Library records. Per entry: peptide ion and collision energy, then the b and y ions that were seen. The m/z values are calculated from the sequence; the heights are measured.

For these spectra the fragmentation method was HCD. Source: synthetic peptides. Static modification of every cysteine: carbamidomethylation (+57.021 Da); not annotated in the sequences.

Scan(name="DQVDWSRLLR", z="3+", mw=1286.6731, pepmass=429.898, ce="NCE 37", mz_array=[175.119, 244.093, 279.198, 288.203, 322.714, 401.287, 415.753, 473.267, 522.801, 557.388, 586.830, 644.420, 830.500], intensity_array=[35, 18, 4, 6, 29, 13, 100, 49, 38, 1, 1, 1, 1], ion=["y1", "b2", "y4++", "y2", "y5++", "y3", "y6++", "y7++", "y8++", "y4", "y9++", "y5", "y6"])

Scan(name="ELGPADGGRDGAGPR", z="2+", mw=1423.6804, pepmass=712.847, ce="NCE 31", mz_array=[175.119, 272.172, 329.193, 421.715, 457.252, 479.228, 563.273, 572.279, 583.272, 591.784, 648.326, 842.423, 968.443, 1153.523], intensity_array=[2, 1, 2, 100, 38, 1, 5, 7, 19, 13, 38, 6, 27, 2], ion=["y1", "y2", "y3", "y9++", "y5", "y10++", "y12++", "y6", "b6", "y13++", "y14++", "y9", "b10", "b13"])

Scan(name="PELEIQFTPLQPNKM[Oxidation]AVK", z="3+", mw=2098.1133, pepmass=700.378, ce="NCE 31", mz_array=[147.113, 227.103, 340.187, 402.226, 464.254, 469.229, 571.324, 582.313, 621.847, 695.382, 710.372, 759.411, 803.444, 815.953, 857.440, 880.474, 927.477, 931.503, 937.016, 958.488, 1001.538, 1044.587, 1141.640, 1242.688], intensity_array=[27, 93, 35, 14, 4, 57, 53, 31, 20, 14, 40, 26, 100, 20, 19, 23, 5, 15, 47, 25, 19, 6, 65, 18], ion=["y1", "b2", "b3", "y7++", "y4", "b4", "y10++", "b5", "y11++", "y12++", "b6", "y13++", "y7", "y14++", "b7", "y15++", "b16++", "y8", "y16++", "b8", "y17++", "y9", "y10", "y11"])